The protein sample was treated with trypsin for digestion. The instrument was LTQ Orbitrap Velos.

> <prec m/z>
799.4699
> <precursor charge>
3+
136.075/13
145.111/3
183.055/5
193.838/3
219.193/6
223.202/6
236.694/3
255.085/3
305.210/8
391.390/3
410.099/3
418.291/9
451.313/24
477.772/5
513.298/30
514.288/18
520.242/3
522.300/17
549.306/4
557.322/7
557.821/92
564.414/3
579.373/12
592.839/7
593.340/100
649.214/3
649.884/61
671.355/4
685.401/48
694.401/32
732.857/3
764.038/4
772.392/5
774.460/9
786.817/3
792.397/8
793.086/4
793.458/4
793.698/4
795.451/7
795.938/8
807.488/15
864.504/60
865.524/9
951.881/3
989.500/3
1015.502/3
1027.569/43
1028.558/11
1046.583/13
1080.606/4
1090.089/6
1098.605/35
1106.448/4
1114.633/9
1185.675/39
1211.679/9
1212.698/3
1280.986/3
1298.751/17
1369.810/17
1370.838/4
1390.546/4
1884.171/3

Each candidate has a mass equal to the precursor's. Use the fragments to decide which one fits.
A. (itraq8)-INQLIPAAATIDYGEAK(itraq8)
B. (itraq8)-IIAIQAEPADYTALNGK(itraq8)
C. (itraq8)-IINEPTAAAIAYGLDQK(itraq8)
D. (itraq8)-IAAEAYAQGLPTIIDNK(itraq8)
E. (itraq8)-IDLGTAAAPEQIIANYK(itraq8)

(itraq8)-IINEPTAAAIAYGLDQK(itraq8), choice C. Counting the matched b and y ions gives 2 for A, 2 for B, 15 for C, 3 for D and 3 for E.

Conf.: highly likely
Fragment annotation:
136.075,imm. Y
305.210,cleaved tag
418.291,b1
451.313,y1
514.288,y6++
579.373,y2
694.401,y3
774.460,b4
793.458,precursor-H2O+++
807.488,y4
864.504,y5
1027.569,y6
1080.606,y7-H2O
1098.605,y7
1114.633,b8
1185.675,b9
1211.679,y8
1298.751,b10
1369.810,b11